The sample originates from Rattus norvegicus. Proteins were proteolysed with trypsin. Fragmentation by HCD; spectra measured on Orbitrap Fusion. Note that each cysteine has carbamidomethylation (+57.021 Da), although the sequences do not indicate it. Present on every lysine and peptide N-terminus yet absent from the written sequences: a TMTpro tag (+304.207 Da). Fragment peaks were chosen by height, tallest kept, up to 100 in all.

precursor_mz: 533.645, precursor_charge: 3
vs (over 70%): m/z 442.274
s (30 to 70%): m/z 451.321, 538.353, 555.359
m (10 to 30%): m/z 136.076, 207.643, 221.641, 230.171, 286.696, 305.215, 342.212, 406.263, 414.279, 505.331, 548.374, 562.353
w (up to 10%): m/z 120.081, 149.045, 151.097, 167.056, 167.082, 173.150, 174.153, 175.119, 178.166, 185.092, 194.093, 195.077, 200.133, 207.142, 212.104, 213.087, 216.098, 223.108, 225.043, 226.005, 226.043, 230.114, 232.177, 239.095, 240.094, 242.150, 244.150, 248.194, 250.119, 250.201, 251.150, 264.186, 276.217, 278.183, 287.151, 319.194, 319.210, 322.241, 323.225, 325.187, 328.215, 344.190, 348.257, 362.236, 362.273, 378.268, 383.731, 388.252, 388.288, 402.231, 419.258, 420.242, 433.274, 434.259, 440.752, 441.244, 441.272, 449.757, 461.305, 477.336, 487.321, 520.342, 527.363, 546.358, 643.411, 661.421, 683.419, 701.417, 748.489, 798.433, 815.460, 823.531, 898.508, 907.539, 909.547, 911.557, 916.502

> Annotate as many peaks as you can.
451.321 y1
538.353 y2
701.417 y3
815.460 y4
916.502 y5
442.274 b1
221.641 b1^2
555.359 b2
278.183 b2^2
683.419 b3
342.212 b3^2
898.508 b5
449.757 b5^2
520.342 y2-H2O
798.433 y4-NH3
383.731 b4-H2O^2
440.752 b5-H2O^2
441.244 b5-NH3^2
414.279 a1
527.363 a2
212.104 QT-H2O internal
216.098 TN internal
230.114 QT internal
242.150 LQ internal
136.076 imm. Y
305.215 whole tag

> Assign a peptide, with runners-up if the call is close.
HLQTNYSK 99%